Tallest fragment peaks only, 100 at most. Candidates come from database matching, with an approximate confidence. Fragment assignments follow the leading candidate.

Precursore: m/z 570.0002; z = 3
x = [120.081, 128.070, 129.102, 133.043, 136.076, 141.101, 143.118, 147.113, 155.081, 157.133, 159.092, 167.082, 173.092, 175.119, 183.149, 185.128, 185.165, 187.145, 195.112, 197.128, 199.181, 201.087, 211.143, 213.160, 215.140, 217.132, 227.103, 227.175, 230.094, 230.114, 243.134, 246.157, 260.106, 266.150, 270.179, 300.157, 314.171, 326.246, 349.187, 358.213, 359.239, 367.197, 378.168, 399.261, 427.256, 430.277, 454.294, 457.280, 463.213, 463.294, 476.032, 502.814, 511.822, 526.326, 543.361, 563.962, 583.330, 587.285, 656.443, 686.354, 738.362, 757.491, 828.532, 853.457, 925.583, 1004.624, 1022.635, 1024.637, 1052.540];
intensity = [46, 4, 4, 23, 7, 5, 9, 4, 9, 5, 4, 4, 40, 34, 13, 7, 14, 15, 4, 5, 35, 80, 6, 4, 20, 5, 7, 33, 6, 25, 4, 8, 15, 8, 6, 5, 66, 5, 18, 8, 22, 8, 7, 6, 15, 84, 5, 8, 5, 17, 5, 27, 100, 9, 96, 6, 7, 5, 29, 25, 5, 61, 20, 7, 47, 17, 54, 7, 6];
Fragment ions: none
Best match: unassigned

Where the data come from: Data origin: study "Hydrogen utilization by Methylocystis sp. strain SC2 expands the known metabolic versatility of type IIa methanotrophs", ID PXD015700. The sample is from Methylocystis hydrogenophila. Experimental condition: strain: SC2; material: cells. Proteins were proteolysed with trypsin. Measured on Q Exactive.